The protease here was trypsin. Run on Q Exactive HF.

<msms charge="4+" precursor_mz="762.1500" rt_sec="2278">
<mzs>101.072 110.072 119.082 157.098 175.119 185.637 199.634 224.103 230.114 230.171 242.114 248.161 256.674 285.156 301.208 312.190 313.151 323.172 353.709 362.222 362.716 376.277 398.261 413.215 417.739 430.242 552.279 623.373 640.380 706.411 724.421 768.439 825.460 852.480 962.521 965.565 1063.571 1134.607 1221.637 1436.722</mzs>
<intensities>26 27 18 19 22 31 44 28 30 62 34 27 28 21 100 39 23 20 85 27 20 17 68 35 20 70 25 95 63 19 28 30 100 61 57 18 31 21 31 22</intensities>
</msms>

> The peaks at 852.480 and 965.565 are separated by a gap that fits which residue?
The observed gap, 113.085, agrees with the residue mass of leucine or isoleucine (L/I), 113.084.

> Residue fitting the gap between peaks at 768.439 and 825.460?
Here the gap is 57.021, a match for glycine (G) with its residue mass of 57.021.

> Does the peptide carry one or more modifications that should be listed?
Yes, a TMT 6/10/11-plex tag on the N-terminus.

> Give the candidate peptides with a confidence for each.
[TMT6plex]-APPQTQLPSGASSGTGSASATHGGAPLPGTR
Reliability: 99%
Could also be: none in contention

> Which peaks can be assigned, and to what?
| m/z | ion |
|---|---|
| 101.072 | imm Q |
| 110.072 | imm H |
| 175.119 | y1 |
| 224.103 | int(PSG-H2O) |
| 230.114 | int(QT) |
| 230.171 | cleaved tag |
| 242.114 | int(PSG) |
| 301.208 | b1 |
| 313.151 | int(PSGA) |
| 323.172 | int(PPQ) |
| 398.261 | b2 |
| 413.215 | y4-NH3 |
| 430.242 | y4 |
| 552.279 | int(PPQTQ) |
| 623.373 | b4 |
| 640.380 | y6 |
| 706.411 | b5-H2O |
| 724.421 | b5 |
| 768.439 | y8 |
| 825.460 | y9 |
| 852.480 | b6 |
| 962.521 | y10 |
| 965.565 | b7 |
| 1063.571 | y11 |
| 1134.607 | y12 |
| 1221.637 | y13 |
| 1436.722 | y16 |

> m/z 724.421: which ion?
The ion observed at m/z 724.421 is b5. It represents the first 5 residues (APPQT), charge 1+.

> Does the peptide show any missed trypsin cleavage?
Zero missed sites.